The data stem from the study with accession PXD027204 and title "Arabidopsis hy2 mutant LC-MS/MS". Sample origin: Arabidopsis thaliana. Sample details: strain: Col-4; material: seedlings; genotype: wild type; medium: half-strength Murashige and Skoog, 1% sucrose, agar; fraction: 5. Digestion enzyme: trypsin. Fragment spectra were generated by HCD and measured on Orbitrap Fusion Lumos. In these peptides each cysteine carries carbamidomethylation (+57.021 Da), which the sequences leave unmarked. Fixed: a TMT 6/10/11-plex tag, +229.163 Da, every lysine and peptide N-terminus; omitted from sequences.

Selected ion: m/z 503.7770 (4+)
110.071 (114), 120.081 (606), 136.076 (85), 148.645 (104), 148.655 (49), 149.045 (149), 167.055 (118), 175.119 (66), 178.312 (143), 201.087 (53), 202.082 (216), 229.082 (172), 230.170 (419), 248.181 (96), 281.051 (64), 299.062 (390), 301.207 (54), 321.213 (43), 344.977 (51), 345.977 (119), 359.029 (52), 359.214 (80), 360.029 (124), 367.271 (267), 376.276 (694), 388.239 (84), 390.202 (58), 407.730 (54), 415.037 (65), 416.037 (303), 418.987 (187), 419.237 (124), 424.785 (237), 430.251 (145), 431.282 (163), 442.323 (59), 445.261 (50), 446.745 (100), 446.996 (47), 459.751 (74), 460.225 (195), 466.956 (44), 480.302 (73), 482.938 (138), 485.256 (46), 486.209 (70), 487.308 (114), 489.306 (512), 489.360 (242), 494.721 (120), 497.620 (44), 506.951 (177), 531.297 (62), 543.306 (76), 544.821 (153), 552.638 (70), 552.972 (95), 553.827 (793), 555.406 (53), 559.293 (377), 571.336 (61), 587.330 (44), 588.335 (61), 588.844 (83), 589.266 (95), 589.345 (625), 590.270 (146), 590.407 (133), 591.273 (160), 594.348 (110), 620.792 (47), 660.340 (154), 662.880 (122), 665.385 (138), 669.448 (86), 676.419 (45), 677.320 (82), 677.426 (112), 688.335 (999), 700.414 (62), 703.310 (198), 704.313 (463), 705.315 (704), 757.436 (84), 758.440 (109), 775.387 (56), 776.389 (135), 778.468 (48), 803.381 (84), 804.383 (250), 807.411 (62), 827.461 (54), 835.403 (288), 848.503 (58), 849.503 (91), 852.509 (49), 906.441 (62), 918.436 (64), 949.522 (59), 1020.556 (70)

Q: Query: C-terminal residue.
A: K, lysine.

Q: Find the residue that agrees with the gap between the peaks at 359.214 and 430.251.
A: The two peaks differ by 71.037; this matches alanine (A), residue mass 71.037.

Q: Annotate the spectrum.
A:
* 120.081 = immonium F
* 230.170 = cleaved tag
* 359.214 = b1
* 367.271 = y2^2+
* 376.276 = y1
* 424.785 = y3^2+
* 430.251 = b2
* 480.302 = y4-18^2+
* 489.306 = y4^2+
* 531.297 = a3
* 544.821 = y5-18^2+
* 553.827 = y5^2+
* 559.293 = b3
* 589.345 = y6^2+
* 660.340 = a4
* 662.880 = y7^2+
* 688.335 = b4
* 807.411 = a5
* 835.403 = b5
* 906.441 = b6

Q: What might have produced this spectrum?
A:
1. EAEEFAEEDKK [0.99]

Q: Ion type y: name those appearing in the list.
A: y1, y2, y3, y4, y5, y6 and y7.

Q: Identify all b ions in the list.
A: b1, b2, b3, b4, b5 and b6.

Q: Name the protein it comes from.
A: Heat shock 70 kDa protein BIP1 (BIP1, Q9LKR3), residues 552 to 562 (not unique: other genes encoding it, 4).

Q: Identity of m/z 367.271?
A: m/z 367.271 = y2^2+; the last 2 residues (KK), charge 2+.